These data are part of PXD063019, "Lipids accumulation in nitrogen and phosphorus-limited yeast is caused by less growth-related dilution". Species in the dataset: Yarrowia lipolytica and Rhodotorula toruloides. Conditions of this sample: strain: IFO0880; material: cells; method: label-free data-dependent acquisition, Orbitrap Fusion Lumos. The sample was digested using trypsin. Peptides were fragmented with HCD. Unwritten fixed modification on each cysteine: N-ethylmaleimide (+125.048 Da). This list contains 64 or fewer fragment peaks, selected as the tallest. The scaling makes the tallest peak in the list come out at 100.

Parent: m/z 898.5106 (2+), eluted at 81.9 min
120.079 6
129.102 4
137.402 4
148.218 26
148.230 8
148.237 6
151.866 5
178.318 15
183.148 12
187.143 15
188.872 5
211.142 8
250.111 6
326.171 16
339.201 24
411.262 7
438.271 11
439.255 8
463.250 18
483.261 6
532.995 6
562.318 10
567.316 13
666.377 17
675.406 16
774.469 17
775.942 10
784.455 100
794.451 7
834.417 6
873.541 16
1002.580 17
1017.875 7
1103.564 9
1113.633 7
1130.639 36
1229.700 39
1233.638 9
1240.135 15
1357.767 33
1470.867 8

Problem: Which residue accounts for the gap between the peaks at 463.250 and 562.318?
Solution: Spacing 99.068 -> valine (V), residue mass 99.068.

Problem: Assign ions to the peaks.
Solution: 463.250 y(5), 562.318 y(6), 675.406 y(7), 774.469 y(8), 873.541 y(9), 1002.580 y(10), 1130.639 y(11), 1229.700 y(12), 1357.767 y(13), 1470.867 y(14), 784.455 y(15) 2+, 326.171 b(3), 439.255 b(4), 567.316 b(5), 666.377 b(6), 129.102 y(1)-H2O, 775.942 y(15)-NH3 2+, 411.262 a(4), 183.148 int(PL-CO), 211.142 int(PL), 339.201 int(PLQ), 438.271 int(PLQV)

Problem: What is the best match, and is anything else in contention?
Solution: LDPLQVQEVVLVGGTTK 99%

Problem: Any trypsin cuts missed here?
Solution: There are none.

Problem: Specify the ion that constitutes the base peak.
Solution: That's y(15) 2+ at m/z 784.455, in other words the last 15 residues (PLQVQEVVLVGGTTK), charge 2+.

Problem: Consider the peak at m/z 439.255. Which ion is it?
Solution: Identity of m/z 439.255: b(4) - the first 4 residues (LDPL), charge 1+.